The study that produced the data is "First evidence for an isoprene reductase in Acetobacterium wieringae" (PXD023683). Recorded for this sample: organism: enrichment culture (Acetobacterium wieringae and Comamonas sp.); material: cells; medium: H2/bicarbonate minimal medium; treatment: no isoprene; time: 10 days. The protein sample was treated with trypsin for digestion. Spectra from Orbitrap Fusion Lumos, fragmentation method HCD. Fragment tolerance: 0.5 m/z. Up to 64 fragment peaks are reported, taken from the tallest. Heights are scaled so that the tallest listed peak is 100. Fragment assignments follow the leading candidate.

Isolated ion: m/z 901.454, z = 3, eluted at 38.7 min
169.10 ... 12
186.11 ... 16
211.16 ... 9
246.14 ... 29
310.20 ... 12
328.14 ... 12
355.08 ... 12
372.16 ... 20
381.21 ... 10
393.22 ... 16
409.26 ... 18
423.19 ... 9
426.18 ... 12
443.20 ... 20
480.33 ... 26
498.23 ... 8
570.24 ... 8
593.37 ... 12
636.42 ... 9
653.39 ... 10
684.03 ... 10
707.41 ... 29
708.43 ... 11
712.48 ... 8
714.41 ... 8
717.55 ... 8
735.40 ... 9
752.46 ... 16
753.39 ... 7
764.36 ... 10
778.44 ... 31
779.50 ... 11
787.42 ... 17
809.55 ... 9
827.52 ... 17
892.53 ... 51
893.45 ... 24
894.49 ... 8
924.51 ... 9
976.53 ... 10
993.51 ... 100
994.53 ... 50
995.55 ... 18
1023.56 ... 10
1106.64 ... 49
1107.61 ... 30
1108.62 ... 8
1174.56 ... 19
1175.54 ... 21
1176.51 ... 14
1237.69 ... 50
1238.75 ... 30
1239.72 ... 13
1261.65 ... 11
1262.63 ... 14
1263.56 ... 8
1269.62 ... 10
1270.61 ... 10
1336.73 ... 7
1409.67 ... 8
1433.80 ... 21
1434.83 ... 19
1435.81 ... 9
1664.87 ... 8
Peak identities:
- 169.10: b2-NH3
- 186.11: b2
- 246.14: y2
- 355.08: b4-NH3
- 372.16: b4
- 409.26: y3
- 426.18: b5-NH3
- 443.20: b5
- 480.33: y4
- 593.37: y5
- 636.42: b7-NH3
- 653.39: b7
- 684.03: b14++
- 707.41: y6
- 708.43: y6 M+1
- 717.55: y13++
- 735.40: b8-NH3
- 752.46: b8
- 753.39: b8 M+1
- 778.44: y7
- 779.50: y7 M+1
- 892.53: y8
- 893.45: y8 M+1
- 993.51: y9
- 994.53: y9 M+1
- 1106.64: y10
- 1107.61: y10 M+1
- 1237.69: y11
- 1238.75: y11 M+1
- 1269.62: b13
- 1270.61: b13 M+1
- 1336.73: y12
- 1433.80: y13
- 1434.83: y13 M+1
Candidate peptides:
1) ANADAPIVSTVDDPVMITNANLAYAR (confident)
Modified residues: none | Formula: C116H188N32O40S | Bond coverage: 17 of 25 | Neutral mass: 2701.340 Da